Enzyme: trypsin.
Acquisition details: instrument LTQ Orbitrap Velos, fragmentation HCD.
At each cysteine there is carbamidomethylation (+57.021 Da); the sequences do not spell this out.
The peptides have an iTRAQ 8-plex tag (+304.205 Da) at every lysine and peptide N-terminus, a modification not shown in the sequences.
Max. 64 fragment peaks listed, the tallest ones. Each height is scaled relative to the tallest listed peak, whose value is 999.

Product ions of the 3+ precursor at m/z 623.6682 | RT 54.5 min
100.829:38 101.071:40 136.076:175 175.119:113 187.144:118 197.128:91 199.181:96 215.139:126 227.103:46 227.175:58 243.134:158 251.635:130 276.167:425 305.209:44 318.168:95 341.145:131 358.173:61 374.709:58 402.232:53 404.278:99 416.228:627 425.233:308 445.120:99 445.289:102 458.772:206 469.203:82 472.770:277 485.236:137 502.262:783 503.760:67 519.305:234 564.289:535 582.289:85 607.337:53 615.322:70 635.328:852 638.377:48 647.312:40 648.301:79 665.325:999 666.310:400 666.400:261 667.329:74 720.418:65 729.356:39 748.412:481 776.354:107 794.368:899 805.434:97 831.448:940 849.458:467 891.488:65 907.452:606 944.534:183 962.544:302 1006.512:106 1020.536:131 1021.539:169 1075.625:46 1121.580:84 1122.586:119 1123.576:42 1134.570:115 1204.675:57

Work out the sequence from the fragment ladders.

For precursor m/z 623.6682 and charge 3+: neutral mass 1867.983 Da.

With water plus a proton (19.018) as the starting point, the y ladder from the C-terminus reads:
y1 175.119: +156.101 = R
y2 276.167: +101.048 = T
y4 502.262: +226.095 = a gap, perhaps E + P
y5 665.325: +163.063 = Y
y6 794.368: +129.043 = E
y7 907.452: +113.084 = L/I
y8 1020.536: +113.084 = L/I
y9 1121.580: +101.044 = T
MH+ minus the last y ion: 747.41 = a gap, not read here

Beginning at a proton (1.007), read the b ions from the N-terminus:
b(n) 564.289: +563.282 = a gap, not read here
b(n) 635.328: +71.039 = A
b(n) 748.412: +113.084 = L/I
b(n) 849.458: +101.046 = T
b(n) 962.544: +113.086 = L/I
b(n) 1075.625: +113.081 = L/I
b(n) 1204.675: +129.050 = E

Sequence with mass gaps: [563.282 Da]ALTLLEY[226.095 Da]TR. L stands for leucine or isoleucine, which have the same mass.

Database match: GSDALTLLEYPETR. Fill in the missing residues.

Gap 563.282 -> (itraq8)-GSD (563.286)
Gap 226.095 -> PE (226.095)
Peptide mass: 1867.983 Da (calculated).

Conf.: secure
Explained peaks: 175.119: y1 | 276.167: y2 | 502.262: y4 | 251.635: y4(2+) | 665.325: y5 | 794.368: y6 | 907.452: y7 | 1020.536: y8 | 1121.580: y9 | 564.289: b3 | 635.328: b4 | 748.412: b5 | 849.458: b6 | 962.544: b7 | 1075.625: b8 | 1204.675: b9 | 485.236: y4-NH3 | 647.312: y5-H2O | 648.301: y5-NH3 | 776.354: y6-H2O | 831.448: b6-H2O | 944.534: b7-H2O | 607.337: a4 | 720.418: a5 | 187.144: int(LT-CO) | 197.128: int(LT-H2O) | 199.181: int(LL-CO) | 215.139: int(LT) | 227.103: int(PE) | 227.175: int(LL) | 243.134: int(LE) | 136.076: immonium Y | 305.209: intact tag